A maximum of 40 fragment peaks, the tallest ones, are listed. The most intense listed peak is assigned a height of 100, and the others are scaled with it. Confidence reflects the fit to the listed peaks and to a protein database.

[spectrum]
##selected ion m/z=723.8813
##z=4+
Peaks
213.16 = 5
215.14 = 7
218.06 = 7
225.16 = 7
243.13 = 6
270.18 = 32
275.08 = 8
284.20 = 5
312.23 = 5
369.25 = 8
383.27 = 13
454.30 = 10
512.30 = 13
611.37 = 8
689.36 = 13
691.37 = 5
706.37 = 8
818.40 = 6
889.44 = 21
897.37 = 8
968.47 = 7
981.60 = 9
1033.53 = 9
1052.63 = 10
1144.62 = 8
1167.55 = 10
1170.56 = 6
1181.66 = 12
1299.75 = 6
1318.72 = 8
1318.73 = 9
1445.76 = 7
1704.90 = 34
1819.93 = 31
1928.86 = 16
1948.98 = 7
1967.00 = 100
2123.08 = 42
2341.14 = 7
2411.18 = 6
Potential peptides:
1. VAVVLAGC(cam)GVFDGSEIHEASAVLVHLSR (0.99)
Formula: C127H206N36O39S; Calculated monoisotopic mass: 2891.4964 Da; Error: -0.1 ppm; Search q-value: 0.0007
Peak identities: 1967.00 -> y18, 2123.08 -> y20, 1704.90 -> y16, 270.18 -> b3, 1819.93 -> y17, 689.36 -> y19^3+, 512.30 -> y4, 383.27 -> internal AVVL, 1181.66 -> y11, 1052.63 -> y10, 981.60 -> y9, 1033.53 -> y19^2+, 1318.72 -> y12, 275.08 -> internal GC(cam)G, 611.37 -> y5, 369.25 -> b4, 215.14 -> internal EI-28, 218.06 -> internal GC(cam), 1948.98 -> y18-18, 243.13 -> internal EI, 1170.56 -> y22^2+, 2411.18 -> y23, 213.16 -> internal VL, 312.23 -> internal VVL, 284.20 -> internal VLA

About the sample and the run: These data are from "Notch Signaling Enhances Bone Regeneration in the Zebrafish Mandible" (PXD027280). Source species: Danio rerio. Homogenized mandible tissue protein (200 µg) digested by FASP with LysC and trypsin, C18 desalted; nanoUPLC 180 min reversed-phase gradient on Q Exactive HF, positive ESI, Top15 data-dependent HCD. The sample: material: regenerating mandible tissue. Protein cleavage by trypsin. Instrument | Q Exactive HF. The software merged each recognised isotope cluster into one peak at charge 1.